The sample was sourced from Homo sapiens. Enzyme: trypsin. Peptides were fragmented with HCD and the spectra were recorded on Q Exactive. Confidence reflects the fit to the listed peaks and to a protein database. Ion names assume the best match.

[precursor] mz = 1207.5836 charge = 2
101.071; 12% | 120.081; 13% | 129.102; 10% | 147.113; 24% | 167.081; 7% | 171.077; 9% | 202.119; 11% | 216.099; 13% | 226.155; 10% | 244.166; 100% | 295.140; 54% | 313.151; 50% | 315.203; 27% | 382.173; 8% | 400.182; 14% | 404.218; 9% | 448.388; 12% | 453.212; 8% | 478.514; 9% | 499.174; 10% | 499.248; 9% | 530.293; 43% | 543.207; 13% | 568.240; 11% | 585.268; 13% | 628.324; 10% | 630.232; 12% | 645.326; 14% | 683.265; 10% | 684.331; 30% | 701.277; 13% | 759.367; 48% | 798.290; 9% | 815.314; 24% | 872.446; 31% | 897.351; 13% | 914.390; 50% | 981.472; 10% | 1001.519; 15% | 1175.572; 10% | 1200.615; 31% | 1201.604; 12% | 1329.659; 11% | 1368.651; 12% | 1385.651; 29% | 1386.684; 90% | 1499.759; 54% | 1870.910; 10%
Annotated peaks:
y1: 147.113
y2: 244.166
y3: 315.203
y5: 530.293
y6: 645.326
y7: 759.367
y8: 872.446
y11: 1200.615
y12: 1329.659
y13: 1386.684
y14: 1499.759
b5: 543.207
b6: 630.232
b7: 701.277
b8: 815.314
b9: 914.390
y1-H2O: 129.102
y2-H2O: 226.155
y13-H2O: 1368.651
b7-H2O: 683.265
b8-NH3: 798.290
b9-NH3: 897.351
SQ internal: 216.099
PSQ-H2O internal: 295.140
PSQ internal: 313.151
PSQS internal: 400.182
immonium Q: 101.071
Best hit: DDPSQSANVLGEAQ[+0.9840]KLNDSQAPK at M+1, highly likely, 90%
Modifications: deamidation on Q14 | Chemical formula: C99H161N29O41 | Explained intensity: 76% | Taxon: Staphylococcus aureus | Measured neutral mass: 2413.153 Da (M+1 peak)